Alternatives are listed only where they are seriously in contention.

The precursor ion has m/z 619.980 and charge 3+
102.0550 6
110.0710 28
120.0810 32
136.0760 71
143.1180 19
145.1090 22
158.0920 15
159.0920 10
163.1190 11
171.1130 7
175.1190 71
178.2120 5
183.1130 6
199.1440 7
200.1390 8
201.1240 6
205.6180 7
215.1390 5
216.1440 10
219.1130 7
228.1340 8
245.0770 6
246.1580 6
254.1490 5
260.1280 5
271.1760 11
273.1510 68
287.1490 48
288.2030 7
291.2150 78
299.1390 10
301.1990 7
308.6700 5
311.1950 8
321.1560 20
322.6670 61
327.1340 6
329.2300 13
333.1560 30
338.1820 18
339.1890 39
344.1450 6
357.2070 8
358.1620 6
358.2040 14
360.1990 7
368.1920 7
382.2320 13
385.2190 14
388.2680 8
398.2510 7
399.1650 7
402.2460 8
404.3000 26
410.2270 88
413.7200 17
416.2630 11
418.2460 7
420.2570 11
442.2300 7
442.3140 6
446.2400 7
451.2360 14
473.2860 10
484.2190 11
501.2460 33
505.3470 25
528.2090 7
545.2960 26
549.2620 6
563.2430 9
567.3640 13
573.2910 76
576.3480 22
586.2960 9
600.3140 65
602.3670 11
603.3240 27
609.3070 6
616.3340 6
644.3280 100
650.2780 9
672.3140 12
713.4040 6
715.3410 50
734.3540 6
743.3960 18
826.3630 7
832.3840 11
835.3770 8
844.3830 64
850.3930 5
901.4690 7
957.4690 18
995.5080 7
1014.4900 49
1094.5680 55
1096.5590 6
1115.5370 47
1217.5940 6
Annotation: {"y(1) +R": 175.1190, "y(2) +Y": 338.1820, "y(3) +Y": 501.2460, "y(4) +V": 600.3140, "y(5) +D": 715.3410, "y(6) +E": 844.3830, "y(7) +L": 957.4690, "y(8) +G": 1014.4900, "y(9) +T": 1115.5370, "b(2) +(itraq4)-GH": 339.1890, "b(3) +A": 410.2270, "b(3)^2": 205.6180, "b(4) +Y": 573.2910, "b(4)^2": 287.1490, "b(5) +A": 644.3280, "b(5)^2": 322.6670, "b(6) +V": 743.3960, "b(8) +TG": 901.4690, "b(8)^2": 451.2360, "y(1)-NH3": 158.0920, "y(2)-NH3": 321.1560, "y(3)-NH3": 484.2190, "y(9)-H2O^2": 549.2620, "b(7)-H2O^2": 413.7200, "b(8)-H2O^2": 442.2300, "a(2)": 311.1950, "a(3)": 382.2320, "a(4)": 545.2960, "a(5)": 616.3340, "int(AV-CO)": 143.1180, "int(AV)": 171.1130, "int(VT-H2O)": 183.1130, "int(VT)": 201.1240, "int(ED)": 245.0770, "int(YY-CO)": 299.1390, "int(YY)": 327.1340, "int(EDV)": 344.1450, "int(LED)": 358.1620, "immonium E": 102.0550, "immonium H": 110.0710, "immonium Y": 136.0760, "intact tag": 145.1090}
First choice: (itraq4)-GHAYAVTGLEDVYYR
Assignment confidence: 99%
Mods: an iTRAQ 4-plex tag on the N-terminus
Molecular formula: C82[13C]3H124N21[15N]O25
Monoisotopic mass: 1856.9179 Da
Matched intensity: 61%
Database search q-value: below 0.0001
Protein match: Calpain-11 (Capn11, Q6J756)
Observed mass: 1856.918 Da

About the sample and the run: Taxon: Mus musculus. Peptides were produced with trypsin as the protease. The mass spectrometer used for acquisition was Q Exactive.